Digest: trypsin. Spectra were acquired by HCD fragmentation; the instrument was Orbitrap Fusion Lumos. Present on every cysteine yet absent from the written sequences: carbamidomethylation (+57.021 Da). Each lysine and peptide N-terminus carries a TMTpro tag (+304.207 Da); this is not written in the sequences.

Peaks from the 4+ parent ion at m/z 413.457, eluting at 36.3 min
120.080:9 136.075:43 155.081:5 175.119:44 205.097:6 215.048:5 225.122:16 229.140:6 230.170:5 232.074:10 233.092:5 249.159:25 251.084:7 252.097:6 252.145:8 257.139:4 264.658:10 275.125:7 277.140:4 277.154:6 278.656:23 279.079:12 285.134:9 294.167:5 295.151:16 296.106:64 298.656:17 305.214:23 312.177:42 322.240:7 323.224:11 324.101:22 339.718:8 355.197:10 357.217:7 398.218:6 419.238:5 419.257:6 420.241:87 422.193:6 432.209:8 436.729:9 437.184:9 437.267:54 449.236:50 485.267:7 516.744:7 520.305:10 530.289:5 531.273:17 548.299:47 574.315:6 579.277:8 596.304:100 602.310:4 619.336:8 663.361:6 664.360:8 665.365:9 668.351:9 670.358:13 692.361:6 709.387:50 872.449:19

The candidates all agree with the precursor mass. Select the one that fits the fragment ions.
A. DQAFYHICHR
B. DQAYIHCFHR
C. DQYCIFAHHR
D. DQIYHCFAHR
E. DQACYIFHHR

The peptide is DQACYIFHHR (E). Matching b and y ions: 6 for A, 6 for B, 6 for C, 5 for D and 14 for E.

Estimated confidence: 0.99
Interpreted peaks:
- 175.119: y1
- 312.177: y2
- 449.236: y3
- 225.122: y3 2+
- 596.304: y4
- 298.656: y4 2+
- 709.387: y5
- 355.197: y5 2+
- 872.449: y6
- 436.729: y6 2+
- 516.744: y7 2+
- 420.241: b1
- 548.299: b2
- 619.336: b3
- 294.167: y2-H2O
- 295.151: y2-NH3
- 432.209: y3-NH3
- 579.277: y4-NH3
- 692.361: y5-NH3
- 530.289: b2-H2O
- 531.273: b2-NH3
- 602.310: b3-NH3
- 520.305: a2
- 232.074: int(AC)
- 249.159: int(YI-CO)
- 257.139: int(FH-CO)
- 275.125: int(HH)
- 277.154: int(YI)
- 285.134: int(FH)
- 296.106: int(CY-CO)
- 324.101: int(CY)
- 398.218: int(IFH)
- 422.193: int(FHH)
- 437.184: int(CYI)
- 120.080: imm. F
- 136.075: imm. Y
- 305.214: cleaved tag